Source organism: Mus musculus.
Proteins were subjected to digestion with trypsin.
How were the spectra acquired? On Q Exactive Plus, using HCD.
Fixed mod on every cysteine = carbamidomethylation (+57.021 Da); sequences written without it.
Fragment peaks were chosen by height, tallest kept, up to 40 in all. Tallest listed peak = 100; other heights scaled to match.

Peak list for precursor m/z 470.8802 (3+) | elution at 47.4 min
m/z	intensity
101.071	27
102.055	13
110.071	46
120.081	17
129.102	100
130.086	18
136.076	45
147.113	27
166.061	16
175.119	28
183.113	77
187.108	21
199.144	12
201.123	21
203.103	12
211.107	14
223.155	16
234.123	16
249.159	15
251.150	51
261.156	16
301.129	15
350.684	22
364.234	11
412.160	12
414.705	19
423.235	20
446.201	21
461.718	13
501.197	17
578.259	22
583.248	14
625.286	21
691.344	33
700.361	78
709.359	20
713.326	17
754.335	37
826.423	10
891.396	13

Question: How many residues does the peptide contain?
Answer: Residues: 11.

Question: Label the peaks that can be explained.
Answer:
110.071	imm(H)
136.076	imm(Y)
754.335	y6
175.119	y1
101.071	imm(Q)
446.201	y7²⁺
201.123	a2
423.235	y3
120.081	imm(F)
583.248	y9-NH3²⁺
211.107	b2-H2O
891.396	y7
102.055	a1

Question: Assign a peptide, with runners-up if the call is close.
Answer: EVQYHESDTFR 0.99

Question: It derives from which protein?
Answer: Advillin (Avil, O88398), residues 95 to 105.

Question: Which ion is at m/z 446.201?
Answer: m/z 446.201 = y7²⁺; the last 7 residues (HESDTFR), charge 2+.